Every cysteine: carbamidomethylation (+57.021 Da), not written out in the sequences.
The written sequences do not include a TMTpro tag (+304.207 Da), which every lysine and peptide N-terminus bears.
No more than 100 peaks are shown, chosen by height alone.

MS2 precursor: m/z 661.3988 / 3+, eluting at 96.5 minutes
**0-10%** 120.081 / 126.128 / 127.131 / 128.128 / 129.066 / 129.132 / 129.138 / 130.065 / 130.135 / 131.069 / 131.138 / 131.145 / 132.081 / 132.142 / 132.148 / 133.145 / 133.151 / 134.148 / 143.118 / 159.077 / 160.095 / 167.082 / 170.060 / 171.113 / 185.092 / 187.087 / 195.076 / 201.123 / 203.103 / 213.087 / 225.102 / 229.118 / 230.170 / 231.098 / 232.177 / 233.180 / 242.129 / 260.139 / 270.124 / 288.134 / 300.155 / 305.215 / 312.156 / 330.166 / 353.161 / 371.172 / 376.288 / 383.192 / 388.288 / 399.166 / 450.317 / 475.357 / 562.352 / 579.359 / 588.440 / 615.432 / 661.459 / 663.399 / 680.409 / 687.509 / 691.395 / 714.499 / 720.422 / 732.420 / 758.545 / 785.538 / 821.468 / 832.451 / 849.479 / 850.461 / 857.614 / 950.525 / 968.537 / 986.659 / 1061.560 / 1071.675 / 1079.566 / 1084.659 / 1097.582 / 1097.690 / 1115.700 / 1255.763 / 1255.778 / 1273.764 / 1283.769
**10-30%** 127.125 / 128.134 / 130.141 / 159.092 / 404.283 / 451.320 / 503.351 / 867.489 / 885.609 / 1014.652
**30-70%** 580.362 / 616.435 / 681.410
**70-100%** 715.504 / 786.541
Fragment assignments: reporter at 126.128, reporter at 127.125, reporter at 127.131, reporter at 128.128, reporter at 128.134, reporter at 129.132, reporter at 129.138, reporter at 130.135, reporter at 130.141, reporter at 131.138, reporter at 131.145, reporter at 132.142, reporter at 132.148, reporter at 133.145, reporter at 133.151, reporter at 134.148, int VA-28 at 143.118, W immonium at 159.092, W immonium 13C at 160.095, int VA at 171.113, int VE-28 at 201.123, int ET-28 at 203.103, int ET-18 at 213.087, int VE at 229.118, int ET at 231.098, int TW-28 at 260.139, int TW-18 at 270.124, int TW at 288.134, int AVE at 300.155, intact tag at 305.215, int VET-18 at 312.156, int VET at 330.166, a(1) at 376.288, b(1) at 404.283, y(1) at 451.320, a(2) at 475.357, b(2) at 503.351, y(2)-18 at 562.352, y(2) at 580.362, a(3) at 588.440, b(3) at 616.435, y(3)-18 at 663.399, y(3) at 681.410, a(4) at 687.509, b(4) at 715.504, a(5) at 758.545, b(5) at 786.541, y(4)-18 at 849.479, y(4)-17 at 850.461, a(6) at 857.614, y(4) at 867.489, b(6) at 885.609, y(5)-18 at 950.525, y(5) at 968.537, a(7) at 986.659, b(7) at 1014.652, y(6)-18 at 1079.566, y(6) at 1097.582, b(8)-18 at 1097.690, b(8) at 1115.700, b(9)-18 at 1283.769
Proposed peptide: VVLVAVETWTEK
Confidence in the match: near certain
Mods: only the fixed ones
Theoretical neutral mass: 1981.1745 Da
Mass error: +0.0 ppm
Intensity explained: 92%
Bonds covered: 11 of 11
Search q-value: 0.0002
Observed mass: 1981.175 Da

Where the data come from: This sample is of Rattus norvegicus origin. Recorded for this sample: material: hippocampus; time: young adult (8 weeks old at start); tmt mix: ethanol gavage and water gavage rats; fraction: 13. Digestion was done with trypsin. The spectra were recorded on Q Exactive HF.